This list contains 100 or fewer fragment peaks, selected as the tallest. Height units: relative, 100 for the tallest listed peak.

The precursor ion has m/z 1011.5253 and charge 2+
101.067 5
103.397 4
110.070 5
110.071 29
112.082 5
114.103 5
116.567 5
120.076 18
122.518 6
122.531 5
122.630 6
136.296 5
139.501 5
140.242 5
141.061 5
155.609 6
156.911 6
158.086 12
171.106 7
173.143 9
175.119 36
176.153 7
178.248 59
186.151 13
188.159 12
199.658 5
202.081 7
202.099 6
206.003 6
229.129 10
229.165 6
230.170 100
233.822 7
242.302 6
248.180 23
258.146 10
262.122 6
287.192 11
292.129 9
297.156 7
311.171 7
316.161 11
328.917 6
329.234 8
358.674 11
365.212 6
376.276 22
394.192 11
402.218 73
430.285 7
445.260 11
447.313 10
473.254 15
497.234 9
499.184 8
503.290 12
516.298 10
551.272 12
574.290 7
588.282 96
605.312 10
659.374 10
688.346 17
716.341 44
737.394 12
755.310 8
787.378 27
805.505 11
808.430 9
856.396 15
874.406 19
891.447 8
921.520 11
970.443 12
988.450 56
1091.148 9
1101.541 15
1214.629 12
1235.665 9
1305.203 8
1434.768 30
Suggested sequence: [+229.1629]-GDADQASNILASFGLSAR (99%)
Elemental formula: C83[13C]4H141N24[15N]O30
Theoretical neutral mass: 2021.0381 Da
Mass error: -1.0 ppm
Explained intensity: 57%
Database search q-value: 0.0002
Taxon: Homo sapiens
Residues whose order the peaks leave open: S12-F13, G14-A17
Fragment matches:
y1: 175.119
SN internal: 202.081
y2-NH3: 229.129
whole tag: 230.170
GLS internal: 258.146
b1: 287.192
SFG internal: 292.129
y3-NH3: 316.161
b2: 402.218
a3: 445.260
b3: 473.254
y5: 503.290
b4: 588.282
a5: 688.346
b5: 716.341
y7: 737.394
b6: 787.378
y8: 808.430
b7-H2O: 856.396
b7: 874.406
y9: 921.520
b8-H2O: 970.443
b8: 988.450
b9: 1101.541
b10: 1214.629
y12: 1235.665
y14: 1434.768

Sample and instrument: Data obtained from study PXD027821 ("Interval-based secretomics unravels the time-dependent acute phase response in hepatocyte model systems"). Material from Homo sapiens was analysed. The proteins had been digested by trypsin. Spectrometer: Q Exactive.